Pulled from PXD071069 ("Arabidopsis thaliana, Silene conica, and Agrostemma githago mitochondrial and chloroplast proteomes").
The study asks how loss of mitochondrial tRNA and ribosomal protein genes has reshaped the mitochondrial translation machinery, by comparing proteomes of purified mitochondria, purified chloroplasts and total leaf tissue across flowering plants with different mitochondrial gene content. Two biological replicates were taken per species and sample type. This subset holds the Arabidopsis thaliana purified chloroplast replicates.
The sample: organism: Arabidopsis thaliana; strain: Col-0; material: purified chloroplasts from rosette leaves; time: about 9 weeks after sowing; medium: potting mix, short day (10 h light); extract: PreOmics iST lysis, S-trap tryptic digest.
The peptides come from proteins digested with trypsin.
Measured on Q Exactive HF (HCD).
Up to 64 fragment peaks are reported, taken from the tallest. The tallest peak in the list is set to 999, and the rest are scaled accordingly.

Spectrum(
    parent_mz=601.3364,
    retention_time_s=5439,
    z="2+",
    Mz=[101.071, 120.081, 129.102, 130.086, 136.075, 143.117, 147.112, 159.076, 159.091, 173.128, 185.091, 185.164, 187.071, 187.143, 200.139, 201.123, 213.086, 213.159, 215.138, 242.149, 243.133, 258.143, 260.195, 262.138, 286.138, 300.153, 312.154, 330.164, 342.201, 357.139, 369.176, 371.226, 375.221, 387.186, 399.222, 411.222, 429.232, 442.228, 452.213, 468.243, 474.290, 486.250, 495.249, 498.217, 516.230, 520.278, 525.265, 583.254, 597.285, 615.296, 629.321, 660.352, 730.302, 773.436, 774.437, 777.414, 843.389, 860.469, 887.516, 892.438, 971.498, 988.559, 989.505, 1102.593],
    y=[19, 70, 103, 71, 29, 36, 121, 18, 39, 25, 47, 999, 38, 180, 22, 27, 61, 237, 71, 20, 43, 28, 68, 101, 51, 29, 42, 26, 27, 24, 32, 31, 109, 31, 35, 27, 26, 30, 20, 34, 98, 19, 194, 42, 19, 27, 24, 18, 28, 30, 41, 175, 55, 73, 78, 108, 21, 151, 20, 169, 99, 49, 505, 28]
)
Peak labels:
a2 185.164
y9 989.505
b2 213.159
y6 660.352
y8 860.469
y1 147.112
y3 375.221
y1-H2O 129.102
y2 262.138
y9-H2O 971.498
y4 474.290
y7 773.436
y1-NH3 130.086
int IE-CO 215.138
int GEV 286.138
int IE 243.133
int IES-H2O 312.154
int GE 187.071
int LGEV 399.222
int ESLG 387.186
int LGE 300.153
y10 1102.593
int SLG 258.143
b4-H2O 411.222
b3 342.201
int SL 201.123
int IES 330.164
b4 429.232
int SL-CO 173.128
y9-H2O^2+ 486.250
int GE-CO 159.076
Putative peptide: VIESLGEVLDK
Assignment confidence: very strong
Chemical formula: C53H92N12O19 | Monoisotopic mass: 1200.6602 Da | Precursor mass error: -1.6 ppm | Share of listed intensity explained: 67% | Observed mass: 1200.658 Da | Stretches of unproven order: G6-E7